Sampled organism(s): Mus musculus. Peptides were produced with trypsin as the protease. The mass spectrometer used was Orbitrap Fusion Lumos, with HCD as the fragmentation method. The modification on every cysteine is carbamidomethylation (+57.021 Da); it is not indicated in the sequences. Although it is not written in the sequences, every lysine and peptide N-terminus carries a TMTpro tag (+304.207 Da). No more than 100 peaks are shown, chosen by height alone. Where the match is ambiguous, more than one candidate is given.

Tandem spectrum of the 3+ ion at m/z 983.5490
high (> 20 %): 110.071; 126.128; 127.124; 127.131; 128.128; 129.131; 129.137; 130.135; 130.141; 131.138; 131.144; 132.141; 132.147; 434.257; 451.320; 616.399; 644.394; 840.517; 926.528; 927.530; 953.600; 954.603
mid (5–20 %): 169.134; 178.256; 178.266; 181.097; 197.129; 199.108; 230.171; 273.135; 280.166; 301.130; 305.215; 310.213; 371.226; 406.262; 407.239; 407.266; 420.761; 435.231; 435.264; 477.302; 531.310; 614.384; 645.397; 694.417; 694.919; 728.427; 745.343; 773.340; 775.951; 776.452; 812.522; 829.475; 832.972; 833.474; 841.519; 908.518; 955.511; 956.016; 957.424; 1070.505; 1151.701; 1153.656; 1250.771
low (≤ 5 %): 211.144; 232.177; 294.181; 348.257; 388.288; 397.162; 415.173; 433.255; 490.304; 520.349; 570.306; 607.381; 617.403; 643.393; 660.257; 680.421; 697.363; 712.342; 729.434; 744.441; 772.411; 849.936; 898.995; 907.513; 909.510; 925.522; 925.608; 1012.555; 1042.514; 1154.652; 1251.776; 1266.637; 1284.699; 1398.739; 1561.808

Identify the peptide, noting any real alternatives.
EPIPVLPTVHYNMGGIPTNYK
Certainty: 99%

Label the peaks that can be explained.
451.32 y1+; 614.38 y2+; 728.43 y3+; 829.48 y4+; 926.53 y5+; 1153.66 y8+; 1284.70 y9+; 1398.74 y10+; 1561.81 y11+; 849.94 y12++; 434.26 b1+; 531.31 b2+; 644.39 b3+; 840.52 b5+; 953.60 b6+; 1151.70 b8+; 1250.77 b9+; 694.42 b10++; 775.95 b11++; 832.97 b12++; 955.51 b15++; 908.52 y5-H2O+; 406.26 a1+; 616.40 a3+; 812.52 a5+; 925.61 a6+; 169.13 internal-PV-CO; 181.10 internal-PT-H2O; 197.13 internal-PV; 199.11 internal-PT; 211.14 internal-PI; 273.14 internal-HY-CO; 301.13 internal-HY; 310.21 internal-IPV; 407.27 internal-PIPV; 415.17 internal-HYN; 520.35 internal-PIPVL; 607.38 internal-PVLPTV; 617.40 internal-PIPVLP; 712.34 internal-PTVHYN; 110.07 imm H; 305.22 cleaved tag; 126.13 reporter; 127.12 reporter; 127.13 reporter; 128.13 reporter; 129.13 reporter; 129.14 reporter; 130.14 reporter; 130.14 reporter; 131.14 reporter; 131.14 reporter; 132.14 reporter; 132.15 reporter; 435.26 b1+ M+1; 645.40 b3+ M+1; 694.92 b10++ M+1; 729.43 y3+ M+1; 776.45 b11++ M+1; 833.47 b12++ M+1; 841.52 b5+ M+1; 927.53 y5+ M+1; 954.60 b6+ M+1; 956.02 b15++ M+1; 1154.65 y8+ M+1; 1251.78 b9+ M+1

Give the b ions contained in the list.
b1, b2, b3, b5, b6, b8, b9, b10, b11, b12 and b15.

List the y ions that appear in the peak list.
y1, y2, y3, y4, y5, y8, y9, y10, y11 and y12.